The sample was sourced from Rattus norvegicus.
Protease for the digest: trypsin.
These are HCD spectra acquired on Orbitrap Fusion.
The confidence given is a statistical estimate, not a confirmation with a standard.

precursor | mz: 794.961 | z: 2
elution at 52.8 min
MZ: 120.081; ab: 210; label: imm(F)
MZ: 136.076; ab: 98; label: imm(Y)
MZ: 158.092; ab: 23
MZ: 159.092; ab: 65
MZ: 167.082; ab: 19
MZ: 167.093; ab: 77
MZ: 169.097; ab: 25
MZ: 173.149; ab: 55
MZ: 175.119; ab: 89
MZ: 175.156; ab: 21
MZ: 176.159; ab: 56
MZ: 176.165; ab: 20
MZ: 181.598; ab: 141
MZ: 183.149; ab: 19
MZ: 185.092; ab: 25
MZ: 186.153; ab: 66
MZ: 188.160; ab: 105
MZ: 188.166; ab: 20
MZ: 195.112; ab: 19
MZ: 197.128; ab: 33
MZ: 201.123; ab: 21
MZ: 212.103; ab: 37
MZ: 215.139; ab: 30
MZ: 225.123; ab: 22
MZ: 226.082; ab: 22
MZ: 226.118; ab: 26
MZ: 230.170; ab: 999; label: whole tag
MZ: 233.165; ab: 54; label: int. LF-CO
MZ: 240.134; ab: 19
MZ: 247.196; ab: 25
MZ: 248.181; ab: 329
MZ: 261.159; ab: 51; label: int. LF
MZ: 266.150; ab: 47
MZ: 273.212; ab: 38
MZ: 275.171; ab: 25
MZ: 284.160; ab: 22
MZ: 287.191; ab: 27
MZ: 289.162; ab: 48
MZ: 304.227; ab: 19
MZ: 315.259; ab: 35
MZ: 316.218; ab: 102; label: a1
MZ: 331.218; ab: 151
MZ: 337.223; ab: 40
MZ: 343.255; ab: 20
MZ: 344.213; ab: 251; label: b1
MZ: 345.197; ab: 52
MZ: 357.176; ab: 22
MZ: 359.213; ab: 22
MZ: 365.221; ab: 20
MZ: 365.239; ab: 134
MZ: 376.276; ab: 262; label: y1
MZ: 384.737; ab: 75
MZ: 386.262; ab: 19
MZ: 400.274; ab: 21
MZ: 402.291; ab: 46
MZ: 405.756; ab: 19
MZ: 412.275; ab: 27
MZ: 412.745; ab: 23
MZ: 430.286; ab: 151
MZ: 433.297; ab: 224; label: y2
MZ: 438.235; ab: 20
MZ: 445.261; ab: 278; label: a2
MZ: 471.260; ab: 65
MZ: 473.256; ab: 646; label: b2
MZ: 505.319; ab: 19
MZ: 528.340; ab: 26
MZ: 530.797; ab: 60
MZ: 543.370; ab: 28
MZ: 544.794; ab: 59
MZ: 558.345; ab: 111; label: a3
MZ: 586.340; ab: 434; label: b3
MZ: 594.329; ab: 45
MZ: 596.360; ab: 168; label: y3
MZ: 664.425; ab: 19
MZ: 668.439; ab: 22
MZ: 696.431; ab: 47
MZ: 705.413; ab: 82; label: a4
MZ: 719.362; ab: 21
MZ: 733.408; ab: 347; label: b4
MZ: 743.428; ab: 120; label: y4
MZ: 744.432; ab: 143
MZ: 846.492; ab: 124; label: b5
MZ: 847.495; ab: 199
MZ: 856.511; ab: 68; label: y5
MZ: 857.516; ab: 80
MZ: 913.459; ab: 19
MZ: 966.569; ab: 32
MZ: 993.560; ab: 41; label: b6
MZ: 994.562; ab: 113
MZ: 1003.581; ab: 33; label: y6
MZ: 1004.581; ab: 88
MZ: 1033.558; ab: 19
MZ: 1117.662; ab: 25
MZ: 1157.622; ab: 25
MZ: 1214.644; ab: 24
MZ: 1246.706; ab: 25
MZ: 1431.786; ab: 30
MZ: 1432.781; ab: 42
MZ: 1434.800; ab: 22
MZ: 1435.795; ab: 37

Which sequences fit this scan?
[TMT6plex]-NELFLFYGK[TMT6plex] - confident

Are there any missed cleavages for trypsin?
No, none.

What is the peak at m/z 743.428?
The annotation at m/z 743.428 is y4, which stands for the last 4 residues (FYGK), charge 1+.

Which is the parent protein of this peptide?
LDL receptor related protein 1B (Lrp1b, F1M443), residues 198 to 206.

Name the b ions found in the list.
b1, b2, b3, b4, b5 and b6.